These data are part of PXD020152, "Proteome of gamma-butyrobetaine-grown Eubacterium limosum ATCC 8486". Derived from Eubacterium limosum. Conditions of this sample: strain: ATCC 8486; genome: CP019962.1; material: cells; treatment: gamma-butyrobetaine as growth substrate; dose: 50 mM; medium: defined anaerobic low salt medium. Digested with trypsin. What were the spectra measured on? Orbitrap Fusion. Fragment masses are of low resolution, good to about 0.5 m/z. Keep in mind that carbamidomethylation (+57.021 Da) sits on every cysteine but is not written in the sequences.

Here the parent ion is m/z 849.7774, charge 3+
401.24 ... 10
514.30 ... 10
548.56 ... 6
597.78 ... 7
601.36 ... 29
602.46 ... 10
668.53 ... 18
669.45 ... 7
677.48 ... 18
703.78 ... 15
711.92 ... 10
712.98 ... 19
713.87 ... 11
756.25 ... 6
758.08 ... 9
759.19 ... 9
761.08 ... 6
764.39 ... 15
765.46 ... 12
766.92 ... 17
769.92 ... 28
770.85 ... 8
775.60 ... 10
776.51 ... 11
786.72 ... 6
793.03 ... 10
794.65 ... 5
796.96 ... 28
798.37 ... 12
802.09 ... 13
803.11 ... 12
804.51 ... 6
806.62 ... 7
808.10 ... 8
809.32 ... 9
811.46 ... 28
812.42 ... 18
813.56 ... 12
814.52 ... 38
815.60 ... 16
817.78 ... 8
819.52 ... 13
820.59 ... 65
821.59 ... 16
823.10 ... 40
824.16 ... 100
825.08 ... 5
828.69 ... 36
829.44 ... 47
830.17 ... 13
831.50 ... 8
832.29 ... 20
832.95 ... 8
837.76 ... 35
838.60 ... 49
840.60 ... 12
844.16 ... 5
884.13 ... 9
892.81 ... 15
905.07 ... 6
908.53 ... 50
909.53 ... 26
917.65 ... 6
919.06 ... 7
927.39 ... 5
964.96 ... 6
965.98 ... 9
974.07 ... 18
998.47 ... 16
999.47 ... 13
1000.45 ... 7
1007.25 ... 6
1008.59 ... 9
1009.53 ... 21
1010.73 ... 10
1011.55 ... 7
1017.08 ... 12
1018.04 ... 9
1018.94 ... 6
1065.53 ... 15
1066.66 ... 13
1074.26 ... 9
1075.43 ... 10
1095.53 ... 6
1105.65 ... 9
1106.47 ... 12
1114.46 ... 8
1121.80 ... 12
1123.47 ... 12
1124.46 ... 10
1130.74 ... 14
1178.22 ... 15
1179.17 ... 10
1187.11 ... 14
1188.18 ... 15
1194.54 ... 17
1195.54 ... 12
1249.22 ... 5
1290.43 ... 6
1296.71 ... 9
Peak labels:
401.24	y3
514.30	y4
601.36	y5
764.39	y6
908.53	y8
1009.53	y9
1123.47	y10
677.48	y12++
775.60	y14++
927.39	b7
998.47	b8
1095.53	b9
1194.54	b10
597.78	b10++
712.98	b12++
769.92	b13++
820.59	b14++
974.07	b17++
1074.26	b19++
1130.74	b20++
1187.11	b21++
964.96	b17-H2O++
602.46	y5 isotope
909.53	y8 isotope
1010.73	y9 isotope
1124.46	y10 isotope
1195.54	b10 isotope
Proposed sequence: KPFIYYDAPVTENTGSYSLLLR [almost certain, 98%]
Modified residues: none
Chemical formula: C119H179N27O35
Calculated monoisotopic mass: 2546.3057 Da
Share of listed intensity explained: 31%
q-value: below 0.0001
Observed mass: 2546.310 Da